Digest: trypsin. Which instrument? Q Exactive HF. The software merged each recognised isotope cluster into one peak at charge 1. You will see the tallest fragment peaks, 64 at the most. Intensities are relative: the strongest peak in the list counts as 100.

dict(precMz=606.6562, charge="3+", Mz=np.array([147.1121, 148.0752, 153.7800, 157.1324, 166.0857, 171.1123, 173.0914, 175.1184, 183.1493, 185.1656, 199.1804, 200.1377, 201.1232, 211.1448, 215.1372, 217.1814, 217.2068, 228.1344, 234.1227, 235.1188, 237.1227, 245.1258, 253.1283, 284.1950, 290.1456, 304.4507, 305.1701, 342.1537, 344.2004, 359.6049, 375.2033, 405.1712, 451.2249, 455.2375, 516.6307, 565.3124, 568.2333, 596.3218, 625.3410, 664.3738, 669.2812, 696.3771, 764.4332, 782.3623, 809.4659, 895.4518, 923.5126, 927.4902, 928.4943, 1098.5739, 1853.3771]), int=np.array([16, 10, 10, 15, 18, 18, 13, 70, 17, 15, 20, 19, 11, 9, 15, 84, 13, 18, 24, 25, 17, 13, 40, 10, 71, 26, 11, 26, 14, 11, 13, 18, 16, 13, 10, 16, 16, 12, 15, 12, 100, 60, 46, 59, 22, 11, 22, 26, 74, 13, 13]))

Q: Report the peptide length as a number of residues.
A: 16 residues.

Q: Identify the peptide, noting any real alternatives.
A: FGHLGLAINLITYDDR, high

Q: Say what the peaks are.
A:
| m/z | ion |
|---|---|
| 175.1184 | y1 |
| 284.1950 | int. LGL |
| 290.1456 | y2 |
| 342.1537 | b3 |
| 405.1712 | y3 |
| 455.2375 | b4 |
| 568.2333 | y4 |
| 625.3410 | b6 |
| 669.2812 | y5 |
| 696.3771 | b7 |
| 782.3623 | y6 |
| 809.4659 | b8 |
| 895.4518 | y7 |
| 923.5126 | b9 |

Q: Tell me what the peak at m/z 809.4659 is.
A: The signal at m/z 809.4659 corresponds to b8, namely the first 8 residues (FGHLGLAI), charge 1+.

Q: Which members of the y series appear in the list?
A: y1, y2, y3, y4, y5, y6 and y7.